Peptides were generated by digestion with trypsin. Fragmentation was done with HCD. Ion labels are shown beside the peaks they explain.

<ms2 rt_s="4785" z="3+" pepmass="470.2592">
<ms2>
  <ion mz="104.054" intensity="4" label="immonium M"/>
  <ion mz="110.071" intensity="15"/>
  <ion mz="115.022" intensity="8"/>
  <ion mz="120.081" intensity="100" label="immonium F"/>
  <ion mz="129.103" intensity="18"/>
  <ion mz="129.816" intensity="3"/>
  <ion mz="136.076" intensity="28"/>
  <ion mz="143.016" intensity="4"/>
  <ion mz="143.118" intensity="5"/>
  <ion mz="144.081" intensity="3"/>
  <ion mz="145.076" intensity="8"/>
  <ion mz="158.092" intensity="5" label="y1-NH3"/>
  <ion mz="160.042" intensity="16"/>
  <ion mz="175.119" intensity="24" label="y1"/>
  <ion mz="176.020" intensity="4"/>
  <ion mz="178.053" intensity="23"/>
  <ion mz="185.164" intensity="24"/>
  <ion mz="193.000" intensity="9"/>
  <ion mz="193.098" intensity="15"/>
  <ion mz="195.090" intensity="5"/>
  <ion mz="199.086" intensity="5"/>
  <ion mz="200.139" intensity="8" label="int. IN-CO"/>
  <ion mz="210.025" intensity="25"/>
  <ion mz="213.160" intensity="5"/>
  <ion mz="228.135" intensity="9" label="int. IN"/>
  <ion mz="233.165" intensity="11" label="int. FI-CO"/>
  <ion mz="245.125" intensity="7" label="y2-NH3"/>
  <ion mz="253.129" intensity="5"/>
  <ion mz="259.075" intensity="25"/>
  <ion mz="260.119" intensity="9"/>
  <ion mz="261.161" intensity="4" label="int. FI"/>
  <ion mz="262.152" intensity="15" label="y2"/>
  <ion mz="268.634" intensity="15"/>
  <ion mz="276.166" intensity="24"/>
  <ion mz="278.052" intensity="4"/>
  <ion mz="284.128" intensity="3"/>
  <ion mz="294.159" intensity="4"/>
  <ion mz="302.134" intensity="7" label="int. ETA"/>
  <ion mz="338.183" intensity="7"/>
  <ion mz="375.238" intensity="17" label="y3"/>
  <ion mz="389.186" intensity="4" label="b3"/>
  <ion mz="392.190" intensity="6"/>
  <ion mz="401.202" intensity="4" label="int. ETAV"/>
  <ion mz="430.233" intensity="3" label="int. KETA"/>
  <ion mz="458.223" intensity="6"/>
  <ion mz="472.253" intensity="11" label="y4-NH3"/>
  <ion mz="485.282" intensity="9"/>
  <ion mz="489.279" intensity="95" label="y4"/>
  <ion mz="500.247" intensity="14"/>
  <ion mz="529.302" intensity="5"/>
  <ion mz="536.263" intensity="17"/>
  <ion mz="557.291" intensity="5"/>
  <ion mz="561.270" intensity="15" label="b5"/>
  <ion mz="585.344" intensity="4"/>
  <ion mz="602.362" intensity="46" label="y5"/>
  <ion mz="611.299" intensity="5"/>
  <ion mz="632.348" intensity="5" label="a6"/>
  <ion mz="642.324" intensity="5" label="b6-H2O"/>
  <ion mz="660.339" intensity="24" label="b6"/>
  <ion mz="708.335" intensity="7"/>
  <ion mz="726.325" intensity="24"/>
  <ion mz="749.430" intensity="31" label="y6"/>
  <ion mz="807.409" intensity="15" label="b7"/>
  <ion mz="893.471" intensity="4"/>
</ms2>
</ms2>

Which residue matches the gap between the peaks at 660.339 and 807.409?
Observed 147.070, residue mass 147.068, matched to phenylalanine (F).

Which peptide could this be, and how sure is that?
1) MKETAVFINISR, confident

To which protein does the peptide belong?
Glyoxylate reductase/hydroxypyruvate reductase (GRHPR, Q9UBQ7), residues 234 to 245.